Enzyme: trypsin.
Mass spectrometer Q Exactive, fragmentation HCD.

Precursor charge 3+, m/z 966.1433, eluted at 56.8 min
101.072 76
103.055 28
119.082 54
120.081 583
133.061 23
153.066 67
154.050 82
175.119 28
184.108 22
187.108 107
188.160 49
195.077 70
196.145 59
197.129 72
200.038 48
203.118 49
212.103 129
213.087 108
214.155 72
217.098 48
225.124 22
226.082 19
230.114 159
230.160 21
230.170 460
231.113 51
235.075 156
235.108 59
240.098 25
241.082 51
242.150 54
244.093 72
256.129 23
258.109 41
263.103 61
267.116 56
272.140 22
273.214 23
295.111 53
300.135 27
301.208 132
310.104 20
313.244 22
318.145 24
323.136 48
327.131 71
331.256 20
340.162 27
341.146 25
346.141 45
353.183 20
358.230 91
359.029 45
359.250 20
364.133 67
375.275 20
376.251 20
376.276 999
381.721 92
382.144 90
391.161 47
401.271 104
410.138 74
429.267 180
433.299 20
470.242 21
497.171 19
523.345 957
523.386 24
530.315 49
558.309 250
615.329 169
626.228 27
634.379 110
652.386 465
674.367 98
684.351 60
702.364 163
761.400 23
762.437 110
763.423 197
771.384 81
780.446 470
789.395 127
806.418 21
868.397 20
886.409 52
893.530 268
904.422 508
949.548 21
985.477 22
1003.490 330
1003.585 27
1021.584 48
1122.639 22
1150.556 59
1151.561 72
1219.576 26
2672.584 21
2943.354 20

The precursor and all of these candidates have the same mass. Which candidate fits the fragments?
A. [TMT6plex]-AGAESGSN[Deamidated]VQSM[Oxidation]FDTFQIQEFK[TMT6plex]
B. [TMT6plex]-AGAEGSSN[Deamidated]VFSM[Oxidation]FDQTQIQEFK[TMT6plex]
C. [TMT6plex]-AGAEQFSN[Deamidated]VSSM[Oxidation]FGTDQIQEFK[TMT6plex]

Best fit: B
Match counts for b and y ions: 14 for A, 17 for B and 10 for C.

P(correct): 0.99
Annotation: 101.07 -> imm(Q); 120.08 -> imm(F); 212.10 -> int QT-H2O; 214.16 -> int QI-CO; 217.10 -> int FS-H2O; 230.11 -> int QT; 230.17 -> tag ion; 235.08 -> int SM[Oxidation]; 235.11 -> int FS; 240.10 -> int QE-H2O; 242.15 -> int QI; 244.09 -> int DQ; 258.11 -> int QE; 263.10 -> int FD; 267.12 -> int M[Oxidation]F-CO; 273.21 -> a1; 295.11 -> int M[Oxidation]F; 301.21 -> b1; 358.23 -> b2; 359.25 -> y1-NH3; 364.13 -> int FSM[Oxidation]-H2O; 376.28 -> y1; 381.72 -> y4-H2O^2; 382.14 -> int FSM[Oxidation]; 391.16 -> int FDQ; 401.27 -> a3; 410.14 -> int M[Oxidation]FD; 429.27 -> b3; 497.17 -> int SM[Oxidation]FD; 523.35 -> y2; 530.32 -> a4; 558.31 -> b4; 615.33 -> b5; 634.38 -> y3-H2O; 652.39 -> y3; 674.37 -> a6; 684.35 -> b6-H2O; 702.36 -> b6; 761.40 -> a7; 762.44 -> y4-H2O; 763.42 -> y4-NH3; 771.38 -> b7-H2O; 780.45 -> y4; 789.40 -> b7; 886.41 -> b8-H2O; 893.53 -> y5; 904.42 -> b8; 985.48 -> b9-H2O; 1003.49 -> b9; 1003.59 -> y6-H2O; 1021.58 -> y6; 1122.64 -> y7; 1150.56 -> b10; 1151.56 -> b10+i; 1219.58 -> b11-H2O